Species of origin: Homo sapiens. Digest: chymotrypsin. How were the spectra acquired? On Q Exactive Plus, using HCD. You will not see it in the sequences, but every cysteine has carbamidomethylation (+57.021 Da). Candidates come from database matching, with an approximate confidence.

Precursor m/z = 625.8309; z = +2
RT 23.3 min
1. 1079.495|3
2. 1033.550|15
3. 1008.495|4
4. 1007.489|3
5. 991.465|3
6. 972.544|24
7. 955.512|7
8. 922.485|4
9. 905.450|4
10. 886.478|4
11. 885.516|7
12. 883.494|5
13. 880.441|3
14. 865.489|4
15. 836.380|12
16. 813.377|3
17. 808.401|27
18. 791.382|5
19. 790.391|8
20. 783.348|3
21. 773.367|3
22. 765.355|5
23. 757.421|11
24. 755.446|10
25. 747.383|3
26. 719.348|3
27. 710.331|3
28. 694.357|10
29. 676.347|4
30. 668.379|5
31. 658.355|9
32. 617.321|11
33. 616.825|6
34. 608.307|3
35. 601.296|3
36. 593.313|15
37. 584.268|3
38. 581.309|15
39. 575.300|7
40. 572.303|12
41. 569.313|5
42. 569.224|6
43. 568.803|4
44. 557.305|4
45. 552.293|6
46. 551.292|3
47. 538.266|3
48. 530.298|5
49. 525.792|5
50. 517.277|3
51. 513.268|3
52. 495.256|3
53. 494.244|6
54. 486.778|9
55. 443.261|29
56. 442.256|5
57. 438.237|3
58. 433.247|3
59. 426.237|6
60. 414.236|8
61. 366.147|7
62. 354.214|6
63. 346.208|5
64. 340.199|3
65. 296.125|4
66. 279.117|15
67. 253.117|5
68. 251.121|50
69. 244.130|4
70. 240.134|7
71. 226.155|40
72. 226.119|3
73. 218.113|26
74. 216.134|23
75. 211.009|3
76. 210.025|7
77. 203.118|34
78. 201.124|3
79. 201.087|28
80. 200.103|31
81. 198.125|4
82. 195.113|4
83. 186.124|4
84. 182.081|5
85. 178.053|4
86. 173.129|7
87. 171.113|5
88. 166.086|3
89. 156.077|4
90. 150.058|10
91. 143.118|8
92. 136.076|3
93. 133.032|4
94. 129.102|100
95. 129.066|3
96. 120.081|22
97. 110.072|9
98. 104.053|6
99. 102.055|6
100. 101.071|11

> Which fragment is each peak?
251.121 (a2) | 226.155 (internal PK) | 200.103 (y2-H2O) | 443.261 (y4) | 201.087 (y2-NH3) | 808.401 (b7) | 218.113 (y2) | 972.544 (y9) | 216.134 (internal SK) | 120.081 (Imm-F) | 1033.550 (b9) | 593.313 (b5) | 279.117 (b2) | 581.309 (b10++) | 572.303 (b10-H2O++) | 101.071 (Imm-Q) | 617.321 (parent-NH3++) | 757.421 (y7) | 694.357 (b6) | 658.355 (y6) | 486.778 (y9++) | 790.391 (b7-H2O) | 575.300 (b5-H2O) | 955.512 (y9-NH3) | 885.516 (y8) | 173.129 (internal VT-CO) | 366.147 (b3) | 494.244 (b4) | 616.825 (parent-H2O++) | 354.214 (internal PKQ) | 426.237 (y4-NH3) | 552.293 (y10++) | 104.053 (Imm-M) | 791.382 (b7-NH3) | 346.208 (y3) | 198.125 (internal SK-H2O) | 557.305 (y5) | 905.450 (b8) | 676.347 (b6-H2O) | 517.277 (b9++) | 340.199 (internal NPK) | 201.124 (internal VT)

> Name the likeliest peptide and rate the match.
FMSKVTNPKQA (99%)